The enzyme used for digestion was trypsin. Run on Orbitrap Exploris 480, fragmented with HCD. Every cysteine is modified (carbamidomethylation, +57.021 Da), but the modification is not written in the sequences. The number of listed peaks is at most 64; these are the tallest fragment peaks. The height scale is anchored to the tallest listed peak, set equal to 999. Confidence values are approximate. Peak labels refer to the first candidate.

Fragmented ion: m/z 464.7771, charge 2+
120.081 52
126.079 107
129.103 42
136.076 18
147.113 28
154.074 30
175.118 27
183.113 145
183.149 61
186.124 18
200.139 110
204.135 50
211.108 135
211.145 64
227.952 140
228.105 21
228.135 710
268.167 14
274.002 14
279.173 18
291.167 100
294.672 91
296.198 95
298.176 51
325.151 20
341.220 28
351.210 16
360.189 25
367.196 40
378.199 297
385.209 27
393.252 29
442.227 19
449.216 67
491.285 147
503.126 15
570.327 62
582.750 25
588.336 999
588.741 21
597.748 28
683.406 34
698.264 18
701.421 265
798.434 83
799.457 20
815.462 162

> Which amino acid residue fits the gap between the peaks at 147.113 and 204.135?
A difference of 57.022 is observed; it matches glycine (G), residue mass 57.021.

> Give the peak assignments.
{"147.113": "y1+", "204.135": "y2+", "291.167": "y3+", "378.199": "y4+", "491.285": "y5+", "588.336": "y6+", "294.672": "y6++", "701.421": "y7+", "351.210": "y7++", "815.462": "y8+", "228.135": "b2+", "341.220": "b3+", "129.103": "y1-H2O+", "186.124": "y2-H2O+", "360.189": "y4-H2O+", "570.327": "y6-H2O+", "683.406": "y7-H2O+", "798.434": "y8-NH3+", "211.108": "b2-NH3+", "200.139": "a2+", "183.149": "internal-LP-CO", "211.145": "internal-LP", "298.176": "internal-PLS", "385.209": "internal-PLSS", "442.227": "internal-PLSSG"}

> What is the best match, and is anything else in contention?
LNLPLSSGK (almost certain, 99%)

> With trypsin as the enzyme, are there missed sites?
There are none.

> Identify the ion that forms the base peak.
m/z 588.336 is due to y6+, that is, the last 6 residues (PLSSGK), charge 1+.